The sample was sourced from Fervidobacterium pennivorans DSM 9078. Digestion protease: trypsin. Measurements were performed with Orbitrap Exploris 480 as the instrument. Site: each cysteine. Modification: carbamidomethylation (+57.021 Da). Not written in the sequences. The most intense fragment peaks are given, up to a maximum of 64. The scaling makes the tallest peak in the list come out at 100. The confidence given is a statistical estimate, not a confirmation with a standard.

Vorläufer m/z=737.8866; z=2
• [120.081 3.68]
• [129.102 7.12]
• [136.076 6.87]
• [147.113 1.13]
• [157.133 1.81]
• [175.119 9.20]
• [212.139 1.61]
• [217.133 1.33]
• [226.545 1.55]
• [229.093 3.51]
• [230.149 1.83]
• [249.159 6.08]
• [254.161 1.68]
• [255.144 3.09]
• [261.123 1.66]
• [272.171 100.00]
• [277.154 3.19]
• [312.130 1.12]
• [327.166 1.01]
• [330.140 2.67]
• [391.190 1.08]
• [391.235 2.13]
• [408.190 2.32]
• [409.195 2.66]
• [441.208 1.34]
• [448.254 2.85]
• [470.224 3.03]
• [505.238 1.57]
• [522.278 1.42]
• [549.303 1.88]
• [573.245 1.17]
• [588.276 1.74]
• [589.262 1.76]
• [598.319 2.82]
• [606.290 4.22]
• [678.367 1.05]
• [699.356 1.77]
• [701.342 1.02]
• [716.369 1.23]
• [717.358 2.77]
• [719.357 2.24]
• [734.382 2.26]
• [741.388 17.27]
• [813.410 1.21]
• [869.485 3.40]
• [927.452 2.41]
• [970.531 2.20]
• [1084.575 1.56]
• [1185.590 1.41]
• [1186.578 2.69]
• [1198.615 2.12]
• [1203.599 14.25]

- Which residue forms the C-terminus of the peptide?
  Arginine, R.

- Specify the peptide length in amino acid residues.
  A total of 13 residues.

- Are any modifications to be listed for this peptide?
  No modifications to list.

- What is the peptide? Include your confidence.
  YLNNTKPGLSDPR
Reliability: 99%

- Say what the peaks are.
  [(136.076, "Y immonium"), (175.119, "y1"), (212.139, "internal TK-H2O"), (229.093, "internal NN"), (230.149, "internal TK"), (249.159, "a2"), (254.161, "y2-H2O"), (255.144, "y2-NH3"), (272.171, "y2"), (277.154, "b2"), (312.130, "internal NNT-H2O"), (330.140, "internal NNT"), (470.224, "internal PGLSD"), (505.238, "b4"), (588.276, "b5-H2O"), (589.262, "b5-NH3"), (606.290, "b5"), (716.369, "b6-H2O"), (717.358, "b6-NH3"), (734.382, "b6"), (741.388, "y7"), (869.485, "y8"), (970.531, "y9"), (1084.575, "y10"), (1185.590, "b11-H2O"), (1186.578, "b11-NH3"), (1198.615, "y11"), (1203.599, "b11")]

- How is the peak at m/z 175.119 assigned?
  Peak m/z 175.119 -> y1: the last residue (R), charge 1+.

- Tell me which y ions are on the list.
  y1, y2, y7, y8, y9, y10 and y11.

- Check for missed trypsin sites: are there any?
  No, none.

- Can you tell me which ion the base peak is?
  The peak at m/z 272.171 is assigned to y2, which represents the last 2 residues (PR), charge 1+.